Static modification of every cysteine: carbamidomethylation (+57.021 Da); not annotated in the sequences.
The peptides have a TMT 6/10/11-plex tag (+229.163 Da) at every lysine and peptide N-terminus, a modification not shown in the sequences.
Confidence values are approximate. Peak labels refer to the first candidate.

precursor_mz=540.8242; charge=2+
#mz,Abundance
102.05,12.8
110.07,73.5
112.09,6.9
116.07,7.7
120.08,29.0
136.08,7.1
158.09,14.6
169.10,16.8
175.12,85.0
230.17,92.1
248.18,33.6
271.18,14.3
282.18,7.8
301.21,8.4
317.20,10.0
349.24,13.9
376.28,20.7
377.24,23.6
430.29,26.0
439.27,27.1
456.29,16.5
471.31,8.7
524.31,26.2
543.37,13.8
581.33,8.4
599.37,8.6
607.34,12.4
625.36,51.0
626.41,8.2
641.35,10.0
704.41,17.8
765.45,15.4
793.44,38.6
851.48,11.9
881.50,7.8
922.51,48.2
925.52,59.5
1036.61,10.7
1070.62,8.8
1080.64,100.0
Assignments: 175.12 [y1], 456.29 [y4], 704.41 [y6], 377.24 [b1], 524.31 [b2], 625.36 [b3], 793.44 [b5], 158.09 [y1-NH3], 271.18 [y2-NH3], 439.27 [y4-NH3], 607.34 [b3-H2O], 349.24 [a1], 765.45 [a5], 1080.64 [precursor], 282.18 [internal PAI], 112.09 [imm. R-NH3], 120.08 [imm. F], 230.17 [intact tag]
Possible identities: {"FFTPAIR": "98%"}
Molecular formula: C50[13C]4H82N11[15N]O11; Calculated monoisotopic mass: 1079.6331 Da; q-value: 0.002; Neutral mass: 1079.634 Da; Residues the ladder does not order: P4-A5

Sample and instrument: Sample from Homo sapiens. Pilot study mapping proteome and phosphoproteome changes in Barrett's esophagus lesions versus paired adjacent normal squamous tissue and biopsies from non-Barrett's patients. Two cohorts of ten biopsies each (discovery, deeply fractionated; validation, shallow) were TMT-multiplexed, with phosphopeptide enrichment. Sample details: material: esophageal biopsy; multiplexed: Barrett's esophagus, paired adjacent normal and non-Barrett's control biopsies. The digestion used trypsin. Instrument: Q Exactive HF-X. Multiply charged fragments may be listed at their singly charged m/z, since the data were charge-deconvoluted.